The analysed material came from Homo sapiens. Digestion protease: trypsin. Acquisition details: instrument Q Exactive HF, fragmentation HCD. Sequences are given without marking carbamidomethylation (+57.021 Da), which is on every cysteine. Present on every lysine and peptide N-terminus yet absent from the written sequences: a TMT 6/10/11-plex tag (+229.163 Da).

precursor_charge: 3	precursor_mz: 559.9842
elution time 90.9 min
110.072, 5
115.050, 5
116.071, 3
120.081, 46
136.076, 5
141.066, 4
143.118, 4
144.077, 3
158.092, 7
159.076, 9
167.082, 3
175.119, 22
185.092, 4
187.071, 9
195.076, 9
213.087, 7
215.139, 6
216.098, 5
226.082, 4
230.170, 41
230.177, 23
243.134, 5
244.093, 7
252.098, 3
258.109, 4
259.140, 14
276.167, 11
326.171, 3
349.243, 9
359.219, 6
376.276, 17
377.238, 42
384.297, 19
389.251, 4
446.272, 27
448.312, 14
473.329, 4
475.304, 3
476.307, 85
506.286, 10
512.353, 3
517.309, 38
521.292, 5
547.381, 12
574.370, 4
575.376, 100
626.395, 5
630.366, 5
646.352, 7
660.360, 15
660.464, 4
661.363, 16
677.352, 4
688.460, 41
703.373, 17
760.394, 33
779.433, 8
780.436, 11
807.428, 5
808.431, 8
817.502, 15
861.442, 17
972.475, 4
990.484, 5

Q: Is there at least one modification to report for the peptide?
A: Modifications to report: none.

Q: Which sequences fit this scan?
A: FVVLETGGEAGITR [99%]

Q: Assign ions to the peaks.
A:
575.376: b3
476.307: b2
120.081: immonium F
377.238: b1
688.460: b4
230.170: whole tag
517.309: y5
760.394: y8
446.272: y4
175.119: y1
703.373: y7
861.442: y9
817.502: b5
259.140: y2-NH3
448.312: a2
547.381: a3
276.167: y2
159.076: internal-TG
349.243: a1
187.071: internal-GE
646.352: y6
244.093: internal-GGE
158.092: y1-NH3
215.139: internal-IT
243.134: internal-LE
115.050: internal-GG
990.484: y10
216.098: internal-TGG
226.082: internal-GGE-H2O
141.066: internal-TG-H2O
660.464: a4
972.475: y10-H2O
258.109: internal-GEA
389.251: y3

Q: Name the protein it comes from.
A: Zinc finger CCCH-type antiviral protein 1 (ZC3HAV1, Q7Z2W4), residues 49 to 62.

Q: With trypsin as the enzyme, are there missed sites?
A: Count: 0.

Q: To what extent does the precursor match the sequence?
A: Theory gives m/z 559.9840; the error is then +0.4 ppm.